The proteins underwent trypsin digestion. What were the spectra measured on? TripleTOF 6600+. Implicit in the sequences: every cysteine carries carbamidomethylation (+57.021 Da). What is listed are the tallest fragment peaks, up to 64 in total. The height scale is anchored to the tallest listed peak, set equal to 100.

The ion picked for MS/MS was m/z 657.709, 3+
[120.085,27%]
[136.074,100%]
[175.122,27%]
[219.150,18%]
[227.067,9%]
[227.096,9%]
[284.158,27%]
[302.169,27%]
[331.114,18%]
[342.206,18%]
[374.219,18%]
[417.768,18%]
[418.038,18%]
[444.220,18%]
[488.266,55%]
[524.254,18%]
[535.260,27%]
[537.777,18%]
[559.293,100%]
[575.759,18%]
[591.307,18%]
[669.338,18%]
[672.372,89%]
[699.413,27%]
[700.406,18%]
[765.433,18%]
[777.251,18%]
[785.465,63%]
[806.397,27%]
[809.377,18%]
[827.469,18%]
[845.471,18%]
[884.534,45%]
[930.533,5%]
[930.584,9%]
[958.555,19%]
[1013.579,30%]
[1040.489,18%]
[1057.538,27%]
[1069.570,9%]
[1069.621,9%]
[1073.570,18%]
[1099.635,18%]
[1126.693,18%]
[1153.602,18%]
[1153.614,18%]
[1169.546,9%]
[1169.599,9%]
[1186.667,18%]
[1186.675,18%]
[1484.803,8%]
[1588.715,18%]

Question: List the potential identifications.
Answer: ISTLTDTLIEVLLANQAR 99%

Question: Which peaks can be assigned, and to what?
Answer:
175.122: y1
284.158: b3-H2O
302.169: b3
342.206: internal IEV
374.219: y3
488.266: y4
559.293: y5
672.372: y6
785.465: y7
827.469: b8-H2O
845.471: b8
884.534: y8
958.555: b9
1013.579: y9
1069.570: b10-H2O
1186.667: b11

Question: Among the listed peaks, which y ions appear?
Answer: y1, y3, y4, y5, y6, y7, y8 and y9.